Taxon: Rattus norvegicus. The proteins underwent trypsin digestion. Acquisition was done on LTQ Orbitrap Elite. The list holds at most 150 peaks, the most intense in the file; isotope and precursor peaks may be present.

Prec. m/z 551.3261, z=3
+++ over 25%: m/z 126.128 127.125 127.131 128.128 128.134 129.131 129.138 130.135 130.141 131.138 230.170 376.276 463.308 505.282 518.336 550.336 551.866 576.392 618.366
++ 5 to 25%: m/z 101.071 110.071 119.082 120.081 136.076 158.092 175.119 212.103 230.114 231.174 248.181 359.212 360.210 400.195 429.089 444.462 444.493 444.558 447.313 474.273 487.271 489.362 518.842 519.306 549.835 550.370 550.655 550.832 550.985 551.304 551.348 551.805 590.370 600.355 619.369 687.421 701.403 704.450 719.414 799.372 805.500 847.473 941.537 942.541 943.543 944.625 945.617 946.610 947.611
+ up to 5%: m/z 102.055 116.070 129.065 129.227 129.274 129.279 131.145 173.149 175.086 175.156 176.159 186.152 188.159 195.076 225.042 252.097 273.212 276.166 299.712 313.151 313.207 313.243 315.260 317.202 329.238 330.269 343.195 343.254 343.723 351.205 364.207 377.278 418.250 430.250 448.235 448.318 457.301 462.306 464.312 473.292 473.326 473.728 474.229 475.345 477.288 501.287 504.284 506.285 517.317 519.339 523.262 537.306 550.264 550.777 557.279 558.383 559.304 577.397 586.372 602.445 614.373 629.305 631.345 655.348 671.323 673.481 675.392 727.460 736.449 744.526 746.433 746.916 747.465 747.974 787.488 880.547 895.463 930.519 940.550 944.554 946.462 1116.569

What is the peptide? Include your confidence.
[TMT6plex]-STSITQTQLSK[TMT6plex], 0.99

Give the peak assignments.
cleaved tag (230.170), tag reporter (130.135), tag reporter (131.138), tag reporter (129.138), tag reporter (128.134), tag reporter (128.128), tag reporter (129.131), tag reporter (127.131), tag reporter (130.141), tag reporter (127.125), tag reporter (126.128), y1 (376.276), y2 (463.308), y3 (576.392), b3 (505.282), b4 (618.366), immonium Q (101.071), b5-H2O (701.403), b5 (719.414), y4 (704.450), a4 (590.370), y5 (805.500), b6 (847.473), b4-H2O (600.355), y4-NH3 (687.421), b4 isotope (619.369), cleaved tag isotope (231.174), b3-H2O (487.271), b1 (317.202), y1 isotope (377.278), y3-H2O (558.383), int(ITQ) (343.195), y2 isotope (464.312), a3 (477.288), y3 isotope (577.397), y4-H2O^2+ (343.723), b2 (418.250), tag reporter (131.145), b3 isotope (506.285), y5-H2O (787.488)

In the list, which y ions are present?
y1, y2, y3, y4 and y5.

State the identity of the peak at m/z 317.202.
It is b1 at m/z 317.202: the first residue (S), charge 1+.

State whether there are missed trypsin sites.
It has none.

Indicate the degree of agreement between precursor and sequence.
The deviation from the calculated m/z of 551.3259 is +0.4 ppm.